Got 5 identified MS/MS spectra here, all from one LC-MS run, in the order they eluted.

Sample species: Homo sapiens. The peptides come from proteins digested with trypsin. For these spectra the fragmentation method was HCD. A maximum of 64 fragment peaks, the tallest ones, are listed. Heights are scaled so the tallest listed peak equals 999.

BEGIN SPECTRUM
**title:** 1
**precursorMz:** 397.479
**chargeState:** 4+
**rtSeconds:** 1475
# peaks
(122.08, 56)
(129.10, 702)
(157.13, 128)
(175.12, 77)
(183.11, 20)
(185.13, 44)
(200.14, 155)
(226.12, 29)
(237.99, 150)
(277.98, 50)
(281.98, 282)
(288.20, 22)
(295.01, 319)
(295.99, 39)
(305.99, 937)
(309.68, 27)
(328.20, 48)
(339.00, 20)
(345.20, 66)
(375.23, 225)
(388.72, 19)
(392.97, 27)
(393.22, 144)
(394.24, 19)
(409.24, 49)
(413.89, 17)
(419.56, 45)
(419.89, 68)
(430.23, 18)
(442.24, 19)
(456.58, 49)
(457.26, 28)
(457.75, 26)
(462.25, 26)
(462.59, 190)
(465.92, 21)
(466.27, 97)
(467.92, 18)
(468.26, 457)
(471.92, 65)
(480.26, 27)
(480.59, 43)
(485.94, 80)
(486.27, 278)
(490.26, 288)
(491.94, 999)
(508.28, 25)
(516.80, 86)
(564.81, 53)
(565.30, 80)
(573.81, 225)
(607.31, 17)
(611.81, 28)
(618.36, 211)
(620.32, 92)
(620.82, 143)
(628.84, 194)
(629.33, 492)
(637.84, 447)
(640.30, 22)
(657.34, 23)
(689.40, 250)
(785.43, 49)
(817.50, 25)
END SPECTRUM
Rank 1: LAKQNTNKAKDSLR (prob. 0.99)
Labelled peaks:
- 157.13: a2
- 175.12: y1
- 185.13: b2
- 200.14: int AK
- 288.20: y2
- 309.68: y5 2+
- 328.20: int AKQ
- 345.20: y6 2+
- 375.23: y3
- 392.97: p-H2O 4+
- 393.22: p-NH3 4+
- 409.24: y7 2+
- 457.26: y8-H2O 2+
- 457.75: y8-NH3 2+
- 466.27: y8 2+
- 468.26: y12 3+
- 490.26: y4
- 491.94: y13 3+
- 508.28: y9-NH3 2+
- 516.80: y9 2+
- 564.81: y10-H2O 2+
- 565.30: y10-NH3 2+
- 573.81: y10 2+
- 618.36: y5
- 628.84: y11-H2O 2+
- 629.33: y11-NH3 2+
- 637.84: y11 2+
- 689.40: y6

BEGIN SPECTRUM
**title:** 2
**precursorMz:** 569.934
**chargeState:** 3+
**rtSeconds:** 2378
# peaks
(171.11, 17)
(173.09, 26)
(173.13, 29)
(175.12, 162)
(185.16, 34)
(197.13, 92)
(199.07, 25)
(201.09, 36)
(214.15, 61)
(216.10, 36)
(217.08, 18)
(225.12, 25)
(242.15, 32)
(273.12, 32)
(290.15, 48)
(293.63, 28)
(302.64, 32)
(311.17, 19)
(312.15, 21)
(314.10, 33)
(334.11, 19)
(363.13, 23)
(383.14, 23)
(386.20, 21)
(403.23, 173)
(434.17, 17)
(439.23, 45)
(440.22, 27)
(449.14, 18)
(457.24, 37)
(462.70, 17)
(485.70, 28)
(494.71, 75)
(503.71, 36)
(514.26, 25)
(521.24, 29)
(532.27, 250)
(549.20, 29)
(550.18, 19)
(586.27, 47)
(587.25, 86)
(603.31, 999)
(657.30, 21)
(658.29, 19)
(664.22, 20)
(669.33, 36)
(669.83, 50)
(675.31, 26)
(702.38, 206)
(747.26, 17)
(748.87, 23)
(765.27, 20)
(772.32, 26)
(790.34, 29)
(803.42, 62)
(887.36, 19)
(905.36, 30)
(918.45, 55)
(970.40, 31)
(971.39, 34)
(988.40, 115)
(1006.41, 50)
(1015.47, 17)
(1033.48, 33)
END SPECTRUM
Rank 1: QISQM(+15.99)ADDTVAELDR (prob. 0.99)
Labelled peaks:
- 171.11: int VA
- 173.09: int AE-CO
- 175.12: y1
- 199.07: int DT-H2O
- 201.09: int AE
- 214.15: a2
- 216.10: int SQ
- 217.08: int DT
- 225.12: b2-NH3
- 242.15: b2
- 273.12: y2-NH3
- 290.15: y2
- 311.17: b3-H2O
- 312.15: b3-NH3
- 334.11: int M(+15.99)AD
- 363.13: int SQM(+15.99)
- 386.20: y3-NH3
- 403.23: y3
- 434.17: int SQM(+15.99)A
- 439.23: b4-H2O
- 440.22: b4-NH3
- 457.24: b4
- 514.26: y4-H2O
- 532.27: y4
- 586.27: b5-H2O
- 587.25: b5-NH3
- 603.31: y5
- 657.30: b6-H2O
- 675.31: b6
- 702.38: y6
- 772.32: b7-H2O
- 790.34: b7
- 803.42: y7
- 887.36: b8-H2O
- 905.36: b8
- 918.45: y8
- 988.40: b9-H2O
- 1006.41: b9
- 1015.47: y9-H2O
- 1033.48: y9

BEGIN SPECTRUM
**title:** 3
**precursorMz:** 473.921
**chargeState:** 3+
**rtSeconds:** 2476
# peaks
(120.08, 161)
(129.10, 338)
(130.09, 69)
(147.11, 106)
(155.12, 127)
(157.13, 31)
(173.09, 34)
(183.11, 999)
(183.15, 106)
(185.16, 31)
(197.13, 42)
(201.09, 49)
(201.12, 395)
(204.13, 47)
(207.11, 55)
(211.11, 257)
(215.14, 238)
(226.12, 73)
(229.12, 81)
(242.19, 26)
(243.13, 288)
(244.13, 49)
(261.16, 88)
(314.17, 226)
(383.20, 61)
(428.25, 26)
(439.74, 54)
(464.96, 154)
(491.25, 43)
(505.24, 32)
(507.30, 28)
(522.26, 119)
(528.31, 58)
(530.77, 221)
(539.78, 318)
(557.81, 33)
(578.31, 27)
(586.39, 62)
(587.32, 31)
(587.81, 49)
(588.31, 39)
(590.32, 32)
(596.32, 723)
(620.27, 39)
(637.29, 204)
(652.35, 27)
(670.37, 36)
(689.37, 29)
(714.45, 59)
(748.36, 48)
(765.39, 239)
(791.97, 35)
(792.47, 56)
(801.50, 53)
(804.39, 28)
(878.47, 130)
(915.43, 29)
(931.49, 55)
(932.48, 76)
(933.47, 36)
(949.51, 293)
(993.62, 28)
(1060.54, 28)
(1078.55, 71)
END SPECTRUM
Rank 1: (+42.01)-SVIEALKDNFNK (prob. 0.99)
Labelled peaks:
- 120.08: imm. F
- 129.10: y1-H2O
- 130.09: y1-NH3
- 147.11: y1
- 173.09: int EA-CO
- 201.09: int EA
- 201.12: a2
- 211.11: b2-H2O
- 215.14: int IE-CO
- 229.12: b2
- 242.19: int LK
- 243.13: int IE
- 244.13: y2-NH3
- 261.16: y2
- 314.17: int IEA
- 383.20: y6 2+
- 428.25: int ALKD
- 439.74: y7 2+
- 505.24: y4-NH3
- 522.26: y4
- 530.77: y9-H2O 2+
- 539.78: y9 2+
- 587.32: y10-H2O 2+
- 587.81: y10-NH3 2+
- 596.32: y10 2+
- 620.27: y5-NH3
- 637.29: y5
- 748.36: y6-NH3
- 765.39: y6
- 878.47: y7
- 931.49: y8-H2O
- 932.48: y8-NH3
- 949.51: y8
- 1060.54: y9-H2O
- 1078.55: y9

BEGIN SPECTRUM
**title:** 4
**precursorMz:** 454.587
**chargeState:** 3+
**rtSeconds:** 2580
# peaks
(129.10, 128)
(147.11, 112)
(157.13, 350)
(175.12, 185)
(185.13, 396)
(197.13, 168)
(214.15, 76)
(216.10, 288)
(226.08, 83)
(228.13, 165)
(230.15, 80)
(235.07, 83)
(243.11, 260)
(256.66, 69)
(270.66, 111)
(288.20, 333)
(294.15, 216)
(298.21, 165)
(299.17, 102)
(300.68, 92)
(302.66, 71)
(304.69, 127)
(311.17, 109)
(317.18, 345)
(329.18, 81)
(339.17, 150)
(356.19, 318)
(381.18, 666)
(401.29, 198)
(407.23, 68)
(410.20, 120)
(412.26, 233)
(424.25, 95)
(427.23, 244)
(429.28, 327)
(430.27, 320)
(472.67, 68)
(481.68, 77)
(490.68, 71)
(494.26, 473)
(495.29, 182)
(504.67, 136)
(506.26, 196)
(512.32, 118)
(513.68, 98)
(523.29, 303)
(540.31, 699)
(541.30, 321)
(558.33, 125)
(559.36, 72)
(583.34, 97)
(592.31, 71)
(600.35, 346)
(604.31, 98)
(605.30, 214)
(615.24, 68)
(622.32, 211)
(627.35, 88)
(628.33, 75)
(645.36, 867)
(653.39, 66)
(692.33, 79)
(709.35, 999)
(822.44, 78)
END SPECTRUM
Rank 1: LALNQISQISM(+15.99)K (prob. 0.99)
Labelled peaks:
- 129.10: y1-H2O
- 147.11: y1
- 157.13: a2
- 185.13: b2
- 216.10: int SQ
- 228.13: int LN
- 230.15: y2-CH4SO
- 235.07: int SM(+15.99)
- 243.11: int NQ
- 294.15: y2
- 298.21: b3
- 299.17: int ALN
- 302.66: y5-H2O 2+
- 311.17: int QIS-H2O
- 317.18: y3-CH4SO
- 329.18: int QIS
- 356.19: int LNQ
- 381.18: y3
- 412.26: b4
- 427.23: int ALNQ
- 430.27: y4-CH4SO
- 494.26: y4
- 512.32: a5
- 523.29: b5-NH3
- 540.31: b5
- 558.33: y5-CH4SO
- 604.31: y5-H2O
- 605.30: y5-NH3
- 622.32: y5
- 645.36: y6-CH4SO
- 653.39: b6
- 692.33: y6-NH3
- 709.35: y6
- 822.44: y7

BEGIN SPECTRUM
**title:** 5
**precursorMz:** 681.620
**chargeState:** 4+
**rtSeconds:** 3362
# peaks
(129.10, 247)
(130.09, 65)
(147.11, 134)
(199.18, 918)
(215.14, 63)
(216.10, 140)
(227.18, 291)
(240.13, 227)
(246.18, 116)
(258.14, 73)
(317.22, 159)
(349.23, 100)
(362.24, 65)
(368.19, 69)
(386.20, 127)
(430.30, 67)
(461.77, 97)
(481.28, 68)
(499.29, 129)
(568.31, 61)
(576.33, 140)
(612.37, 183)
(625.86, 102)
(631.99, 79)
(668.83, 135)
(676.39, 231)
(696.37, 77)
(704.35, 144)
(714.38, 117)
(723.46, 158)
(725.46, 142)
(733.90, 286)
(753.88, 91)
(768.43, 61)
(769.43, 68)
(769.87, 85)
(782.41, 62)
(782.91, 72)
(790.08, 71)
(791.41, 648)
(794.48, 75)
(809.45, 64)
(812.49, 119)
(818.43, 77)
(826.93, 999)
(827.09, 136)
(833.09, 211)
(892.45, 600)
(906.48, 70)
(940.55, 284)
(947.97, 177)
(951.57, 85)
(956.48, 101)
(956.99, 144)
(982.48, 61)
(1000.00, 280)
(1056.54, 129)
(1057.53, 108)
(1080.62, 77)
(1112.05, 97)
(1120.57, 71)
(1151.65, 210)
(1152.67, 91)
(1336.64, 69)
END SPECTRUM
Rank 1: LIEKQISQMADDTVAELDRHLAVK (prob. 0.90)
Labelled peaks:
- 129.10: y1-H2O
- 130.09: y1-NH3
- 147.11: y1
- 199.18: a2
- 216.10: int SQ
- 227.18: b2
- 240.13: int EK-H2O
- 246.18: y2
- 258.14: int EK
- 317.22: y3
- 362.24: y6 2+
- 368.19: int EKQ-H2O
- 386.20: int EKQ
- 430.30: y4
- 461.77: b8-H2O 2+
- 499.29: int IEKQ
- 576.33: y10 2+
- 612.37: b5
- 625.86: y11 2+
- 676.39: y12 2+
- 723.46: y6
- 725.46: b6
- 733.90: y13 2+
- 782.41: y14-H2O 2+
- 782.91: y14-NH3 2+
- 790.08: y21 3+
- 791.41: y14 2+
- 794.48: b7-H2O
- 812.49: b7
- 818.43: y15-NH3 2+
- 826.93: y15 2+
- 833.09: y22 3+
- 892.45: y16 2+
- 940.55: b8
- 947.97: y17-NH3 2+
- 951.57: y8
- 956.48: y17 2+
- 956.99: y17 2+ isotope
- 1000.00: y18 2+
- 1056.54: y19 2+
- 1080.62: y9
- 1112.05: y20-NH3 2+
- 1120.57: y20 2+
- 1151.65: y10